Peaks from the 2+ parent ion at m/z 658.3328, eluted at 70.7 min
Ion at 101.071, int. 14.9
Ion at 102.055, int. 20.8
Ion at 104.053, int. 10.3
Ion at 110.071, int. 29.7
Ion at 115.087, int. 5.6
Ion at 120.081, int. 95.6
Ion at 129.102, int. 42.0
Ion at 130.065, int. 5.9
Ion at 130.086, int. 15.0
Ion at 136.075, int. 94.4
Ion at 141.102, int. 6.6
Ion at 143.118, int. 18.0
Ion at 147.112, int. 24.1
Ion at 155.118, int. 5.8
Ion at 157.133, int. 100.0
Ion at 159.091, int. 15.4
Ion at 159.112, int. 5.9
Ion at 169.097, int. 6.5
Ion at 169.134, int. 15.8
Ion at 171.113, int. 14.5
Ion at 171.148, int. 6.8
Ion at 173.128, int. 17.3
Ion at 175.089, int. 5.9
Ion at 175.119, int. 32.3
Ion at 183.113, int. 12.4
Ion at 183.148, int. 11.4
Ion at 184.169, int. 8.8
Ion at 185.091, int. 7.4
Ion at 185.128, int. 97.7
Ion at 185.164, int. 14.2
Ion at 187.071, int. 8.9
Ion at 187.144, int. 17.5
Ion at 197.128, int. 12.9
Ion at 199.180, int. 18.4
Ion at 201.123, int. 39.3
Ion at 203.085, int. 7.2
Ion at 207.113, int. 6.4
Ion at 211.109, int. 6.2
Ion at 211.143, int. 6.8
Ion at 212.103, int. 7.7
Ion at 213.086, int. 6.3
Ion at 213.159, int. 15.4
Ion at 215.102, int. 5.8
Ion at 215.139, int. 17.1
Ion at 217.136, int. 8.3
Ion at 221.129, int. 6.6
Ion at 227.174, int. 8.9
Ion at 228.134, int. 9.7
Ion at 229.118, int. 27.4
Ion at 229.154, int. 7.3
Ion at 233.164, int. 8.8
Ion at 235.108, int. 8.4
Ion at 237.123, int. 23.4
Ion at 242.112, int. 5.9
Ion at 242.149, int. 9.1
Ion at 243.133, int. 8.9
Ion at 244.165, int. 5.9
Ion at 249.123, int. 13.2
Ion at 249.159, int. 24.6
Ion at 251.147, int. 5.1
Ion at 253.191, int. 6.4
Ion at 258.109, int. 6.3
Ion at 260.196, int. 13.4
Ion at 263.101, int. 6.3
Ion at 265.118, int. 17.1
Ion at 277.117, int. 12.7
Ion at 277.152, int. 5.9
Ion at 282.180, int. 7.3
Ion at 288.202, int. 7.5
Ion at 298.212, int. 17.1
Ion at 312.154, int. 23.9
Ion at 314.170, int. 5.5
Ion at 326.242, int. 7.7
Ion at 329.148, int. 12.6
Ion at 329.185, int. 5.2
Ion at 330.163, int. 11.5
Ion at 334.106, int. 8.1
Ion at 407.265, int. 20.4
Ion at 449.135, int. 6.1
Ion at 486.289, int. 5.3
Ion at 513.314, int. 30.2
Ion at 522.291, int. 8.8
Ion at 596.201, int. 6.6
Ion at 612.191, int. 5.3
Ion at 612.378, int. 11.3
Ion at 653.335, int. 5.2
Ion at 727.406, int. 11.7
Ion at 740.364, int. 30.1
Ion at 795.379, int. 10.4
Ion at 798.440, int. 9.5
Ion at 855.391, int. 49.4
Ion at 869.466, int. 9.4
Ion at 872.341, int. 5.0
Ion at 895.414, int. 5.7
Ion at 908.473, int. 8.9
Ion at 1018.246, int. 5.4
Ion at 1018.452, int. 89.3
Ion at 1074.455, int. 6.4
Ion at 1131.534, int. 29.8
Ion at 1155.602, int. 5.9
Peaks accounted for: M immonium (104.05), F immonium (120.08), y1-H2O (129.10), y1-NH3 (130.09), Y immonium (136.08), y1 (147.11), a2 (157.13), b2 (185.13), internal LI-CO (199.18), internal LI (227.17), internal DF-CO (235.11), internal IY-CO (249.16), y2 (260.20), internal DF (263.10), internal IY (277.15), b3 (298.21), internal DSM (334.11), y3 (407.27), internal DSMD (449.14), y4 (522.29), y5 (653.34), y6 (740.36), y7 (855.39), y8 (1018.45), y9 (1131.53)
Best match: ALIYDSMDFLK
P(correct): 0.99
PTMs: none; Chemical formula: C61H94N12O18S; Mass error: -1.5 ppm; Explained intensity: 50%; Bonds covered: 9 of 10; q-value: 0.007; Measured neutral mass: 1314.651 Da; Specificity: one end was not made by the enzyme; Order not shown by the fragments: A1-L2

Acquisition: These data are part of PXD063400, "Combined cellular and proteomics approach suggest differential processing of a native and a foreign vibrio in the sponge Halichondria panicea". Sample details: organism: Halichondria panicea; material: dissociated sponge cells. Digestion protease: trypsin. Fragment spectra were generated by HCD and measured on Q Exactive Plus.